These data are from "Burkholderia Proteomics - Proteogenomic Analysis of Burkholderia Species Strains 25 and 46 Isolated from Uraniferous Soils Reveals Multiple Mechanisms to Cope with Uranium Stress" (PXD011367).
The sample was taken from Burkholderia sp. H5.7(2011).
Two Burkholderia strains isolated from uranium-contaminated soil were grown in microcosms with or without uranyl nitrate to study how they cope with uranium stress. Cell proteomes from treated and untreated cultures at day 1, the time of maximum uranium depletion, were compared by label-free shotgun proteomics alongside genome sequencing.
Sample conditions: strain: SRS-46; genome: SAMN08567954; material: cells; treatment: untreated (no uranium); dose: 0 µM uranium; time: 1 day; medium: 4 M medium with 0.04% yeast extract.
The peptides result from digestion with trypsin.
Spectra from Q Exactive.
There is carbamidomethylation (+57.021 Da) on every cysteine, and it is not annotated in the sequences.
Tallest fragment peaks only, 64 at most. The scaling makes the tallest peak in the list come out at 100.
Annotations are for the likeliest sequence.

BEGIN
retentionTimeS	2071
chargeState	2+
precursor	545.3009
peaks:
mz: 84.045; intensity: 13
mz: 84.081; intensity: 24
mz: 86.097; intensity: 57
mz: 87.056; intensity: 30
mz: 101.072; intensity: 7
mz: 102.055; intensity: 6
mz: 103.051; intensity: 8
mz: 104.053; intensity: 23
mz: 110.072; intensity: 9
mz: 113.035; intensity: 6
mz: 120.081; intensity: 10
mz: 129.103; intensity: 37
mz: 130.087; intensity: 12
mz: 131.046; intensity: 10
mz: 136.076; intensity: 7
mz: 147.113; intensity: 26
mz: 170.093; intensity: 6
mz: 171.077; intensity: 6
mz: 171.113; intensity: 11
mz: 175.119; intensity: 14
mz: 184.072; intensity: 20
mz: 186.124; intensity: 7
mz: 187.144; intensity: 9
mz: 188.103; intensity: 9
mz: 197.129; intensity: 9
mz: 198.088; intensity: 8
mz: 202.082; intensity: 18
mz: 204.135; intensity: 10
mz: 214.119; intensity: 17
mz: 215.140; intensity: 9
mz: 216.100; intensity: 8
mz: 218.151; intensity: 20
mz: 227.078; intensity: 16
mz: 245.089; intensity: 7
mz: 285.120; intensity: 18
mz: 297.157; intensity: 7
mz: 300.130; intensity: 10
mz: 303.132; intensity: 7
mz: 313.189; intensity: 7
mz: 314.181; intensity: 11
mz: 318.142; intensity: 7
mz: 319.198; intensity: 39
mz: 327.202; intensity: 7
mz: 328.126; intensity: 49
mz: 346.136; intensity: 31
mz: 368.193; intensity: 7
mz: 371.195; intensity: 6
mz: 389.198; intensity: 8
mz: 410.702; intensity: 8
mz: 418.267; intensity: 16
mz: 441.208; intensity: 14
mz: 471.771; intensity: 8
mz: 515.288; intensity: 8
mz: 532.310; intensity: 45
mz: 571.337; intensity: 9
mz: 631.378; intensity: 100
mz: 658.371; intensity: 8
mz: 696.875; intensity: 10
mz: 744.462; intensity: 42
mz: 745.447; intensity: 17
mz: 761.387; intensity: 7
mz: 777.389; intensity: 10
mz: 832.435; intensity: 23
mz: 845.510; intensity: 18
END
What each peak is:
y1 +K: 147.113
y2 +A: 218.151
y3 +T: 319.198
y4 +V: 418.267
y5 +N: 532.310
y6 +V: 631.378
y7 +L: 744.462
y8 +T: 845.510
b1 +(carb)-S: 131.046
b2 +N: 245.089
b3 +T: 346.136
y1-H2O: 129.103
y1-NH3: 130.087
y5-NH3: 515.288
y9-NH3++: 471.771
b2-H2O: 227.078
b3-H2O: 328.126
b4-H2O: 441.208
a1: 103.051
a3: 318.142
internal-VN-CO: 186.124
internal-TL-CO: 187.144
internal-NT-CO: 188.103
internal-TL-H2O: 197.129
internal-NT-H2O: 198.088
internal-VN: 214.119
internal-TL: 215.140
internal-NT: 216.100
internal-VNV: 313.189
internal-LVN: 327.202
immonium K-NH3: 84.081
immonium L/I: 86.097
immonium N: 87.056
Suggested sequence: (carb)-SNTLVNVTAK
Assignment confidence: 0.90
PTMs: carbamylation on the N-terminus
Mass error: +4.3 ppm
Explained intensity: 68%
Cleavages seen: 9 of 9
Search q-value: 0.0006